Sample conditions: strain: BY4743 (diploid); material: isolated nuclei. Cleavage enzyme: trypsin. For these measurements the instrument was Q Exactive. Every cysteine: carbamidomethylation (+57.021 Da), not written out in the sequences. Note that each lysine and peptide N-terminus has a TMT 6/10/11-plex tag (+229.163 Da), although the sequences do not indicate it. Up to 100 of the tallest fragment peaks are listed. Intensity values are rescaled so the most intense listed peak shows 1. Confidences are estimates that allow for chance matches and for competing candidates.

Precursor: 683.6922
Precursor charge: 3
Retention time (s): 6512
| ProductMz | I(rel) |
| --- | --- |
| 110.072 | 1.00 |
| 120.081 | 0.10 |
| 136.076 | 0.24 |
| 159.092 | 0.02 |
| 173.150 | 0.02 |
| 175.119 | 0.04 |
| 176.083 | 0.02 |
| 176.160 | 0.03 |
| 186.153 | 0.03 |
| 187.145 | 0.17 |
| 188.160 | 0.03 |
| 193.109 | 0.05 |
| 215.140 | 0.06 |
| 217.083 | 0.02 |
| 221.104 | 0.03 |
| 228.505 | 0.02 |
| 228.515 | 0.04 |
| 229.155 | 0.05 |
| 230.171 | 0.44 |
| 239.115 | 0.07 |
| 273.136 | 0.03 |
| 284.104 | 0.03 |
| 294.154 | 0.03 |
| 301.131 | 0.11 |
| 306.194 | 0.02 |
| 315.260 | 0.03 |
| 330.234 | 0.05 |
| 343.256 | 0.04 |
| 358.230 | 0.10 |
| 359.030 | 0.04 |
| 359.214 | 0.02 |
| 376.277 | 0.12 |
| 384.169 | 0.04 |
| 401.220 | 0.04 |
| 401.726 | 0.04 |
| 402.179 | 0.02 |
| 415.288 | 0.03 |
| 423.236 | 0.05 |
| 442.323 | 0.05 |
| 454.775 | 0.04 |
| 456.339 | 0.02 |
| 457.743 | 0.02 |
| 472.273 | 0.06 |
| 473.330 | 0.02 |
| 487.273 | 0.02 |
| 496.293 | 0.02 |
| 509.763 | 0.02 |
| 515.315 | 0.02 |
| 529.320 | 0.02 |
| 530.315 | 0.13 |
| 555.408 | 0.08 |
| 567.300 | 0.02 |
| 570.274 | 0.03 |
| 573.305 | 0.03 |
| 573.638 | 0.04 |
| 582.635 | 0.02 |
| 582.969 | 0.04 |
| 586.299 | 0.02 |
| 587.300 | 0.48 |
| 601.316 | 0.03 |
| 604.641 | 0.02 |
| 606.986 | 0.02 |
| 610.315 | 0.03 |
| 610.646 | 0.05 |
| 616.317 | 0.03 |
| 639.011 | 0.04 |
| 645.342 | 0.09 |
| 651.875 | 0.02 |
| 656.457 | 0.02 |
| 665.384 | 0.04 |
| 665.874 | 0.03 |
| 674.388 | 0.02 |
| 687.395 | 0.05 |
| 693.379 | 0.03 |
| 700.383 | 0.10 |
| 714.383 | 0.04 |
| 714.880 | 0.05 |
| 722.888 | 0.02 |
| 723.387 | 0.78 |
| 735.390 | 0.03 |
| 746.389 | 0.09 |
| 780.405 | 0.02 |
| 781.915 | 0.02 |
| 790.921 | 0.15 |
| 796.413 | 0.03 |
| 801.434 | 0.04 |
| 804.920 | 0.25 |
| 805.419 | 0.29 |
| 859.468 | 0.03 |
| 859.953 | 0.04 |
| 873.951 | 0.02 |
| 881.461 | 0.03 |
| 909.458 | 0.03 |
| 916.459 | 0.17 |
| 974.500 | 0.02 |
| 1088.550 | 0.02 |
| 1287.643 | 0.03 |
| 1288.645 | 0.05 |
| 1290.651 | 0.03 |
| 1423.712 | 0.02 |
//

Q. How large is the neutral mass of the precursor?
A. The neutral mass is 2048.055 Da, from (m/z − 1.00728) × 3.

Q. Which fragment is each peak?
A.
358.23  b1
472.27  b2
587.30  b3
700.38  b4
801.43  b5
916.46  b6
665.87  b8 2+
723.39  b9 2+
804.92  b10 2+
423.24  y4-H2O
586.30  y5-H2O
616.32  y9-NH3 2+
722.89  y11-H2O 2+
780.41  y12-H2O 2+
570.27  b3-NH3
714.38  b9-H2O 2+
714.88  b9-NH3 2+
796.41  b10-NH3 2+
330.23  a1
187.15  internal IT-CO
215.14  internal IT
217.08  internal TD
221.10  internal HT-H2O
239.12  internal HT
273.14  internal YH-CO
301.13  internal YH
384.17  internal YHT-H2O
402.18  internal YHT
415.29  internal GK
530.32  internal DGK
645.34  internal DGKD
693.38  internal GKDY
110.07  immonium H
136.08  immonium Y
230.17  tag ion
805.42  b10 2+ M+1

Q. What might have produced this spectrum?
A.
* QNDITDGKDYHTLA (99%)

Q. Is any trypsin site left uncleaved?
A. 1, after K8.